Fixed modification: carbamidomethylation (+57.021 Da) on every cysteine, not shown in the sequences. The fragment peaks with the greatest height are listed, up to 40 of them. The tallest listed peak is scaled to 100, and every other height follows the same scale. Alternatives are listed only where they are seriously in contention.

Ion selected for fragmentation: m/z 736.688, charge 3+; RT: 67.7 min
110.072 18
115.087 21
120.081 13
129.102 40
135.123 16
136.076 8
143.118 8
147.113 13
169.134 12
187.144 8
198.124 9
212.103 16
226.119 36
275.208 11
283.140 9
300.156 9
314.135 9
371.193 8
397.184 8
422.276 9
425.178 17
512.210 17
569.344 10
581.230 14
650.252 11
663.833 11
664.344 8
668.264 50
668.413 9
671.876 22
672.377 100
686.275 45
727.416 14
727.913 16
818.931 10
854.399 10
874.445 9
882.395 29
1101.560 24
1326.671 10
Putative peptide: (+42.01)-ASSHSSSPVPQGSSSDVFFKK (confident)
Theoretical neutral mass: 2207.0495 Da
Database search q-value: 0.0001
Protein: Vacuolar protein sorting-associated protein 54 (Vps54, Q5SPW0)
Taxon: Mus musculus
Observed mass: 2207.042 Da
Assigned peaks:
y1: 147.113
y2: 275.208
y3: 422.276
y4: 569.344
y5: 668.413
y10: 1101.560
y12: 1326.671
y12^2: 663.833
b4: 425.178
b5: 512.210
b7: 686.275
b9: 882.395
y1-H2O: 129.102
b6-H2O: 581.230
b7-H2O: 668.264
a4: 397.184
a9: 854.399
int. PQ-CO: 198.124
int. PQ: 226.119
int. PQG: 283.140
int. SSPV: 371.193
H immonium: 110.072
F immonium: 120.081

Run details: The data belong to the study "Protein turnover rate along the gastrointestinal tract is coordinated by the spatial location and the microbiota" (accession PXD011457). The origin of the sample is Mus musculus. Conditions of this sample: fraction: SAX fraction pH 11. Enzyme: trypsin. The fragmentation method was HCD.